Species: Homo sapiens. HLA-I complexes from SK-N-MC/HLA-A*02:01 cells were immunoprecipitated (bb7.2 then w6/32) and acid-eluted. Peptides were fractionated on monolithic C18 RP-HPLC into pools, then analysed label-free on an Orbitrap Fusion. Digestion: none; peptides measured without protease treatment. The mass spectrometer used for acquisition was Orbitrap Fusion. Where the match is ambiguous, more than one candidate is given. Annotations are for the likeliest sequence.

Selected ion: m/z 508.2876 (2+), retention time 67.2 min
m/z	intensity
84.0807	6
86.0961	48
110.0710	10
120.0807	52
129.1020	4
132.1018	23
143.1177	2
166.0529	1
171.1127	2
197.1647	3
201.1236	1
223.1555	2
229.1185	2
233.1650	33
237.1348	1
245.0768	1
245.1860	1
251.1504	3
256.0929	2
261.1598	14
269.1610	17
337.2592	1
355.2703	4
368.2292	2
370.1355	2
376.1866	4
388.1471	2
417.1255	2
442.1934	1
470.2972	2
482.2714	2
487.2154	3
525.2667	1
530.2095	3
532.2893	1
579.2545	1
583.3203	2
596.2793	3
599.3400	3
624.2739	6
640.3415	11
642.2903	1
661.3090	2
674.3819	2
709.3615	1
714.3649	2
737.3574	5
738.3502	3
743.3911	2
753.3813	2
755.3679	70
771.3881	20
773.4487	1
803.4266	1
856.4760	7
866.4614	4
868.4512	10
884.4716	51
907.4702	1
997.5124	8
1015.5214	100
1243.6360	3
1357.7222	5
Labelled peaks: 84.0807 -> K-NH3 immonium; 86.0961 -> L/I immonium; 132.1018 -> y1; 245.1860 -> y2; 337.2592 -> b3-H2O; 355.2703 -> b3; 417.1255 -> DEDG internal; 470.2972 -> b4; 599.3400 -> b5; 661.3090 -> y6; 714.3649 -> b6; 743.3911 -> a7; 753.3813 -> b7-H2O; 771.3881 -> b7; 856.4760 -> a8; 866.4614 -> b8-H2O; 884.4716 -> b8
Putative peptide: KIIDEDGLL
Assignment confidence: almost certain, 99%
Lower-ranked matches: none found
Monoisotopic mass: 1014.5597 Da
Mass error: +0.9 ppm
Intensity explained: 31%
From protein: Replication factor C subunit 1 (RFC1, P35251)
Protein positions: 468-476
Organism: Homo sapiens
Stretches of unproven order: K1-I3